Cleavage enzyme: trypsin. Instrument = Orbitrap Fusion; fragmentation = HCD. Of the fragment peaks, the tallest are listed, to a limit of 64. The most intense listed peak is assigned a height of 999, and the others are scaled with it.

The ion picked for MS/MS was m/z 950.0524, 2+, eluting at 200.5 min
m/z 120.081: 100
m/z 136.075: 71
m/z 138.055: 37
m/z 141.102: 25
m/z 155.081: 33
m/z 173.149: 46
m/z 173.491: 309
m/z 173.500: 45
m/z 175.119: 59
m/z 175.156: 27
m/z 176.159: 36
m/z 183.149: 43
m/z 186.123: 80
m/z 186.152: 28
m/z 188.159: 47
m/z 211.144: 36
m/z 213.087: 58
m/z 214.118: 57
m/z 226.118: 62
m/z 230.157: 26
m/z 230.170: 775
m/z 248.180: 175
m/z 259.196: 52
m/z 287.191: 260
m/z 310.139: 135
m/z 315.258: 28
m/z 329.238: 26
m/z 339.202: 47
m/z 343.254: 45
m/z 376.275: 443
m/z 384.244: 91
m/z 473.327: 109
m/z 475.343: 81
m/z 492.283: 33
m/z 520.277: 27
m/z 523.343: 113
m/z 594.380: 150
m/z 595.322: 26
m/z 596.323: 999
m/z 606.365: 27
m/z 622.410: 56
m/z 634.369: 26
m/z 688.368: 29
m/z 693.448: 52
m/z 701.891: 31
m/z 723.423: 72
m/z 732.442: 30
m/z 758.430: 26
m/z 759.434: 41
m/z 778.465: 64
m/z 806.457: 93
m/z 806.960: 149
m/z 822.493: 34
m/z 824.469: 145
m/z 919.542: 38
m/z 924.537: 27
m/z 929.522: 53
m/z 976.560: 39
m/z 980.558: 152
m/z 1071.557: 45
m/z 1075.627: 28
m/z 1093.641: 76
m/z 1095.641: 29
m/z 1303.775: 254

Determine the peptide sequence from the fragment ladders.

The precursor is at m/z 950.0524, its charge is 2+, and its neutral mass is 1898.090 Da.

We read the y series from the C-terminus, starting from water plus a proton (19.018):
y1 376.275: +357.257 = K(+229.16)
y2 523.343: +147.068 = F
y3 594.380: +71.037 = A
y4 723.423: +129.043 = E
y5 824.469: +101.046 = T
y 980.558: +156.089 = a gap that could be R, or G + V
y 1093.641: +113.083 = L/I
y 1303.775: +210.134 = a gap that could be L/I + P
MH+ minus the last y ion: 595.32 = an open gap

Take a proton (1.007) as the start and read the b series from the N-terminus:
b1 287.191: +286.184 = G with the terminal +229.16
b2 384.244: +97.053 = P
b4 596.323: +212.079 = a gap that could be D + P
b6 806.457: +210.134 = a gap that could be L/I + P
b7 919.542: +113.085 = L/I
b8 976.560: +57.018 = G
b9 1075.627: +99.067 = V

Combined: [TMT6plex]-GP<gap 212.079><gap 210.134>LGVTEAFK[TMT6plex]. These steps give only the mass of each gap. L stands for leucine or isoleucine, which have the same mass.

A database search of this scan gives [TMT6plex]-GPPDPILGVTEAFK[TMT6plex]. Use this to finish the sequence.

- PD: calculated 212.080, observed 212.079
- PI: calculated 210.137, observed 210.134
Calculated mass 1898.092 Da; observed 1898.090 Da.

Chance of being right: 99%
Peak assignments:
  596.323 b4
  230.170 cleaved tag
  376.275 y1
  287.191 b1
  1303.775 y10
  980.558 y7
  594.380 y3
  806.960 y13^2+
  824.469 y5
  310.139 internal-PPD
  523.343 y2
  120.081 Imm-F
  806.457 b6
  384.244 b2
  1093.641 y8
  723.423 y4
  778.465 a6
  213.087 internal-PD
  259.196 a1
  183.149 internal-PI-CO
  976.560 b8
  919.542 b7
  211.144 internal-PI
  1075.627 b9
  520.277 internal-PPDPI
  758.430 y12^2+